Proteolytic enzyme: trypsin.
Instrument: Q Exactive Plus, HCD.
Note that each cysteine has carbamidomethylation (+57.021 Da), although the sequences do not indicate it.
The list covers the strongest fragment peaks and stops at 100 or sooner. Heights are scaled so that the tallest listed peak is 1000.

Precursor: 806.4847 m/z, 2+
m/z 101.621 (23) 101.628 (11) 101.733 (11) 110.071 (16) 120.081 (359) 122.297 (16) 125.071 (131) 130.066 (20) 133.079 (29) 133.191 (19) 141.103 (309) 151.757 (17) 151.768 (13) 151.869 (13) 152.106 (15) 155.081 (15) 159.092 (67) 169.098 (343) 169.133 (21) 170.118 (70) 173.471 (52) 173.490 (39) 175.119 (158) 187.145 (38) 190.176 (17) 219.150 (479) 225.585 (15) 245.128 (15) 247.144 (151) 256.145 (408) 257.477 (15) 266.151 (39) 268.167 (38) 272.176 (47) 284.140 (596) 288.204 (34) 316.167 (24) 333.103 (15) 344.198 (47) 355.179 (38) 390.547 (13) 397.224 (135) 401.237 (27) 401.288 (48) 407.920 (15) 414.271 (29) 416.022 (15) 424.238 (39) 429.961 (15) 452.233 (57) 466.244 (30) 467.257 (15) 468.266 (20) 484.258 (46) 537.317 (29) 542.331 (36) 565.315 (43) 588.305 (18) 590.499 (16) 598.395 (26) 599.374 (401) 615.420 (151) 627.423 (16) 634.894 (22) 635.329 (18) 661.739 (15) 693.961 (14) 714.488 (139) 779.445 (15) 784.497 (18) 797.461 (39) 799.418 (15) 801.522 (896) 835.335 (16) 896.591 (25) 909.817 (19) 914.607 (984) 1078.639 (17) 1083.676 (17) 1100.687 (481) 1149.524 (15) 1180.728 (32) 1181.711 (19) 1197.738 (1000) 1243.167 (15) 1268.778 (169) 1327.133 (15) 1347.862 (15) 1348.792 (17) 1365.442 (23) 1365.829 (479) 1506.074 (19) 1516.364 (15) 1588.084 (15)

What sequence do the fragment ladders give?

The precursor's neutral mass is 1610.955 Da, given m/z 806.4847 and charge 2+.

With water plus a proton (19.018) as the starting point, the y ladder from the C-terminus reads:
y1 175.119: +156.101 = R
y2 288.204: +113.085 = L/I
y3 401.288: +113.084 = L/I
y? 615.420: +214.132 = maybe L/I + T; order not shown
y? 714.488: +99.068 = V
y? 801.522: +87.034 = S
y? 914.607: +113.085 = L/I
y? 1100.687: +186.080 = W
y? 1197.738: +97.051 = P
y? 1268.778: +71.040 = A
y? 1365.829: +97.051 = P
Gap between the last y ion and the whole peptide (MH+): 246.13 = maybe F + V; order not shown

b ladder (N-terminus first), start = proton (1.007):
b2 247.144: +246.137 = maybe F + V; order not shown
b3 344.198: +97.054 = P

So far the sequence reads (246.137 Da)PAPWLSV(214.132 Da)LLR, with masses in place of the unread parts. Any L could be I.

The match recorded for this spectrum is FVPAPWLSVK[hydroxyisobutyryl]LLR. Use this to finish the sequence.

Gap 246.137 -> FV (246.137)
Gap 214.132 -> K[hydroxyisobutyryl] (214.132)
The whole peptide comes to 1610.955 Da, against 1610.955 measured.

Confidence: fairly confident
What each peak is: 1197.74: y(9), 914.61: y(7), 801.52: y(6), 284.14: int. PW, 1100.69: y(8), 219.15: a(2), 1365.83: y(11), 256.15: int. PW-CO, 599.37: y(9)(2+), 120.08: Imm-F, 169.10: int. PA, 141.10: int. PA-CO, 1268.78: y(10), 175.12: y(1), 615.42: y(4), 247.14: b(2), 714.49: y(5), 397.22: b(4)-H2O, 159.09: Imm-W, 452.23: int. PAPW, 401.29: y(3), 344.20: b(3), 484.26: int. PWLS, 565.32: int. PAPWL, 797.46: int. PWLSVK[hydroxyisobutyryl], 266.15: int. PAP, 268.17: int. VPA, 355.18: int. APW, 542.33: y(8)-NH3(2+), 288.20: y(2), 598.40: y(4)-NH3, 896.59: y(7)-H2O, 634.89: y(10)(2+), 784.50: y(6)-NH3, 1348.79: y(11)-NH3